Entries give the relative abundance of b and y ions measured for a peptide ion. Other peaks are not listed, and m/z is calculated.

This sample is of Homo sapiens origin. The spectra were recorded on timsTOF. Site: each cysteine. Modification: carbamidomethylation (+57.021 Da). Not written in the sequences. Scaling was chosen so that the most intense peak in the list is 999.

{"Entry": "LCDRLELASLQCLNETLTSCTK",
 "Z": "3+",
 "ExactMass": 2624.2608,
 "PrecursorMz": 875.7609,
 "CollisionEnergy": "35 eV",
 "mass_to_charge": [408.1911, 450.7340, 495.2232, 545.2501, 596.2708, 650.3399, 663.8051, 709.3549, 730.3552, 786.8973, 787.3767, 810.4026, 827.8924, 843.9188, 863.4109, 900.4608, 908.4400, 939.4452, 971.4979, 1053.4882, 1058.5299, 1066.0298, 1109.5458, 1166.5721, 1171.6140, 1299.6726, 1326.6028],
 "intensity": [278, 898, 289, 433, 465, 999, 320, 299, 267, 486, 401, 272, 315, 449, 460, 320, 604, 326, 470, 369, 80, 262, 331, 134, 363, 171, 326],
 "label": ["y3+", "b7++", "y4+", "b4+", "y5+", "b11++", "y11++", "y6+", "b12++", "b13++", "b6+", "y7+", "y14++", "b14++", "y15++", "b7+", "b15++", "y8+", "b8+", "y9+", "b9+", "b18++", "b19++", "y10+", "b10+", "b11+", "y11+"]}

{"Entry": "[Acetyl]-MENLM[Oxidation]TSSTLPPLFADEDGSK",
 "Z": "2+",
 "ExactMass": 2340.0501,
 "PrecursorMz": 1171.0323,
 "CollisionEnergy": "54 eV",
 "mass_to_charge": [406.1932, 417.1439, 530.2279, 721.2999, 1175.5579],
 "intensity": [412, 562, 999, 287, 687],
 "label": ["y4+", "b3+", "b4+", "y7+", "y11+"]}

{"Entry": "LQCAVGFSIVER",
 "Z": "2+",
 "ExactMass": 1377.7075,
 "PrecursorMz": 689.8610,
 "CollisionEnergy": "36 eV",
 "mass_to_charge": [242.1499, 402.1806, 473.2177, 603.3461, 750.4145, 807.4359, 863.4080, 906.5043, 977.5414, 1137.5721],
 "intensity": [504, 656, 737, 484, 616, 596, 596, 969, 535, 999],
 "label": ["b2+", "b3+", "b4+", "y5+", "y6+", "y7+", "b8+", "y8+", "y9+", "y10+"]}

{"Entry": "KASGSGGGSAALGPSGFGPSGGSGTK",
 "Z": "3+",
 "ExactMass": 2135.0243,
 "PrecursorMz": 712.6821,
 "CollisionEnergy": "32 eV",
 "mass_to_charge": [345.6745, 431.2249, 476.2302, 501.2542, 506.2569, 545.2678, 568.2726, 593.2966, 596.7833, 653.3253, 689.3213, 690.3417, 747.3632, 760.3584, 831.3955, 872.9161, 894.4316, 916.4321, 944.4796, 951.4531, 1001.5010, 1038.4851, 1135.5378, 1185.5858, 1192.5593, 1305.6433],
 "intensity": [650, 602, 547, 817, 967, 571, 729, 317, 650, 809, 507, 824, 721, 174, 404, 999, 460, 420, 516, 809, 531, 380, 714, 547, 706, 444],
 "label": ["y8++", "b5+", "y11++", "b13++", "y6+", "b7+", "y13++", "b15++", "y14++", "y15++", "b9+", "y8+", "y9+", "b10+", "b11+", "b22++", "y10+", "b23++", "b12+", "y11+", "b13+", "y12+", "y13+", "b15+", "y14+", "y15+"]}

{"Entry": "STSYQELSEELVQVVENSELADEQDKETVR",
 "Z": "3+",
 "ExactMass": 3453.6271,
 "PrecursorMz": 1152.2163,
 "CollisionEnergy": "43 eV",
 "mass_to_charge": [276.1190, 567.2409, 595.7860, 696.2835, 716.8494, 747.3995, 809.3676, 881.9081, 896.3996, 931.4423, 1045.0059, 1094.5400, 1151.0820, 1215.6034, 1280.1246, 1380.1827],
 "intensity": [508, 524, 616, 400, 733, 316, 466, 833, 491, 524, 999, 341, 466, 341, 375, 200],
 "label": ["b3+", "b5+", "y10++", "b6+", "y12++", "y6+", "b7+", "y15++", "b8+", "y16++", "y18++", "y19++", "y20++", "y21++", "y22++", "y24++"]}

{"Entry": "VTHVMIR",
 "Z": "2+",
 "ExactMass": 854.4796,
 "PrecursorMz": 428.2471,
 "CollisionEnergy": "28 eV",
 "mass_to_charge": [338.1823, 419.2435, 437.2507, 518.3119, 568.2912, 655.3708, 756.4185],
 "intensity": [232, 494, 140, 999, 25, 487, 150],
 "label": ["b3+", "y3+", "b4+", "y4+", "b5+", "y5+", "y6+"]}

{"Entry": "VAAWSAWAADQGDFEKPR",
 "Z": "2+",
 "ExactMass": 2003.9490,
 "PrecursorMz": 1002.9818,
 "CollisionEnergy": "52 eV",
 "mass_to_charge": [272.1717, 400.2667, 586.2984, 772.3777, 848.4261, 914.4519, 976.4847, 1091.5116, 1162.5487, 1233.5858, 1419.6652, 1490.7023],
 "intensity": [536, 681, 554, 454, 418, 390, 999, 527, 82, 209, 763, 445],
 "label": ["y2+", "y3+", "b6+", "b7+", "y7+", "b9+", "y8+", "y9+", "y10+", "y11+", "y12+", "y13+"]}

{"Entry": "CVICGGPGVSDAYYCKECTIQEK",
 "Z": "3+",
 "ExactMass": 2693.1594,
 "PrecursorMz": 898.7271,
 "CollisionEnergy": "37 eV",
 "mass_to_charge": [260.1064, 373.1904, 533.2211, 618.3457, 801.3382, 897.8873, 900.4066, 907.4189, 1024.4586, 1052.9694, 1081.4801, 1161.4954, 1173.5027, 1218.0375],
 "intensity": [571, 731, 294, 633, 812, 660, 999, 80, 490, 473, 544, 518, 259, 606],
 "label": ["b2+", "b3+", "b4+", "y5+", "b8+", "y14++", "b9+", "y7+", "y17++", "y18++", "y19++", "y20++", "b12+", "y21++"]}

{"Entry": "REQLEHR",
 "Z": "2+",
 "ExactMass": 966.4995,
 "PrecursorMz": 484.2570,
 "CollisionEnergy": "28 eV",
 "mass_to_charge": [286.1510, 312.1779, 527.2936, 554.3045, 656.3362, 682.3631, 793.3951, 811.4057],
 "intensity": [850, 999, 574, 528, 792, 964, 379, 953],
 "label": ["b2+", "y2+", "b4+", "y4+", "b5+", "y5+", "b6+", "y6+"]}

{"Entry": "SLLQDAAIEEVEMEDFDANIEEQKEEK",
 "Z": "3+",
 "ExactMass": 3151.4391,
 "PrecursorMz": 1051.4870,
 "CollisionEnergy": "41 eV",
 "mass_to_charge": [314.2074, 442.2660, 533.2930, 557.2930, 609.3041, 628.3301, 699.3672, 790.3941, 812.4512, 919.4367, 941.4938, 1106.4835, 1146.5637, 1171.0049, 1227.5469, 1263.0654, 1356.0974],
 "intensity": [688, 385, 540, 999, 533, 429, 414, 688, 303, 407, 163, 540, 266, 407, 429, 481, 488],
 "label": ["b3+", "b4+", "y4+", "b5+", "y10++", "b6+", "b7+", "y6+", "b8+", "y7+", "b9+", "y18++", "y9+", "y19++", "y20++", "y21++", "y23++"]}